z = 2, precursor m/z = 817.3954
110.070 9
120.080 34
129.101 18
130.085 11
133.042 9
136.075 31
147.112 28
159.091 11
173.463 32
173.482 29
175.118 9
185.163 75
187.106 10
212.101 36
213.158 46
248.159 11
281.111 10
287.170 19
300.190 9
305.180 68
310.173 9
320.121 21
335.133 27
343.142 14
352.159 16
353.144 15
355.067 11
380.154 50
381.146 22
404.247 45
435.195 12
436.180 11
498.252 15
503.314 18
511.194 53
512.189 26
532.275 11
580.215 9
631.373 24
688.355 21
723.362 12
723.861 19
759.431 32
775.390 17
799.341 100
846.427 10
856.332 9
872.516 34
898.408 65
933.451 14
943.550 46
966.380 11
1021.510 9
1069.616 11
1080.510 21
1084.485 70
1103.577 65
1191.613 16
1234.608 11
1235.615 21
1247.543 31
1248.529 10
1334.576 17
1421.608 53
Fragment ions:
147.112: y1
310.173: y2
498.252: y4
799.341: y7
898.408: y8
1084.485: y9
1247.543: y10
1334.576: y11
1421.608: y12
213.158: b2
300.190: b3
129.101: y1-H2O
130.085: y1-NH3
532.275: b5-H2O
185.163: a2
136.075: Imm-Y
159.091: Imm-W
Call: VLSSYWVGEDSTYK (99%)
PTMs: none | Elemental formula: C75H108N16O25 | Monoisotopic mass: 1632.7672 Da | Precursor mass error: +5.6 ppm | Intensity explained: 37% | Cleavages seen: 9 of 13 | Organism: Labeo rohita | Residues the ladder does not order: V1-L2, G8-D10, S11-T12

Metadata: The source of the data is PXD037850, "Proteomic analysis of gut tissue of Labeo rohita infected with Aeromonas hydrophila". Source species: Labeo rohita. Conditions of this sample: material: intestine tissue; treatment: vehicle (PBS injection); time: 48 hours post infection. Protease used: trypsin. Instrument and fragmentation method: Orbitrap Fusion, HCD.